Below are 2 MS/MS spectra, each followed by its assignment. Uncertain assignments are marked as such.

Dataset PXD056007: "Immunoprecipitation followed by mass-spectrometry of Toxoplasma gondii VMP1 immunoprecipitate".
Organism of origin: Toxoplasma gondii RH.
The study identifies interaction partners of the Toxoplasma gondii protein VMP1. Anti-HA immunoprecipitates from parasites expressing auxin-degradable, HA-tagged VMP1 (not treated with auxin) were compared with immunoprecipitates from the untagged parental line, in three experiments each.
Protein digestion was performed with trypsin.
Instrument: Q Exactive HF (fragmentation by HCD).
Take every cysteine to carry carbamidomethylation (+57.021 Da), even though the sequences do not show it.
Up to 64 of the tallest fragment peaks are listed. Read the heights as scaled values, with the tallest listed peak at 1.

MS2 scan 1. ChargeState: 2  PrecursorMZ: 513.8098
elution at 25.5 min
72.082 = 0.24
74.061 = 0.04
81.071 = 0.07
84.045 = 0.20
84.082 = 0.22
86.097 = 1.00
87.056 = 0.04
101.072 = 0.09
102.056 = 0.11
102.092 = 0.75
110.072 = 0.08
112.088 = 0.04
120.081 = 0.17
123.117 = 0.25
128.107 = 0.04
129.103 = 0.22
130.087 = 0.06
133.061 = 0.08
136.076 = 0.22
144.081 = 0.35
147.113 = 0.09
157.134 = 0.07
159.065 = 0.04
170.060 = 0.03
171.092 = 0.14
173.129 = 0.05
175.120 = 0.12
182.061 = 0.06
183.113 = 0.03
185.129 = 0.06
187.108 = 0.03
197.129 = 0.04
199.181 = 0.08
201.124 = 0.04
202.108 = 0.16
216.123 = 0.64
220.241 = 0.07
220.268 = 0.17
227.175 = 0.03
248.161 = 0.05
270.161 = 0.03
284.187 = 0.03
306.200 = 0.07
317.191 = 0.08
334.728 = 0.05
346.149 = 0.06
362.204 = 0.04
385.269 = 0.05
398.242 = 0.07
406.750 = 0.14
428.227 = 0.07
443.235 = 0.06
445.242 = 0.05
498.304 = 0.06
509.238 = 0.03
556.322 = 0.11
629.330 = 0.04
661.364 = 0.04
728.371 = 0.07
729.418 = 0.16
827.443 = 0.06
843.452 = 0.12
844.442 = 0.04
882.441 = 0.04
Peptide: no peptide assigned

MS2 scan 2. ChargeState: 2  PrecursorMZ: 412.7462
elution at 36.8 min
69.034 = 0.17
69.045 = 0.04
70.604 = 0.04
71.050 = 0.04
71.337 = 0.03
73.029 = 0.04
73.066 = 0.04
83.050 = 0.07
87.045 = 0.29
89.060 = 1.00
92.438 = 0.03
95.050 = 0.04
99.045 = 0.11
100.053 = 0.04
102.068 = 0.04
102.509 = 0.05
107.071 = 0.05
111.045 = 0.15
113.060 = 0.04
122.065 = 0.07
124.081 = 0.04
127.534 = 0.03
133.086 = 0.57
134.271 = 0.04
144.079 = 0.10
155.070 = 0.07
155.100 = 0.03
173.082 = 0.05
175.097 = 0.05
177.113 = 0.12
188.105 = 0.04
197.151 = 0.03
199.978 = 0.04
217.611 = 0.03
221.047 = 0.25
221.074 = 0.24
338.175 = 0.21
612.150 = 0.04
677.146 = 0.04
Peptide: no reliable match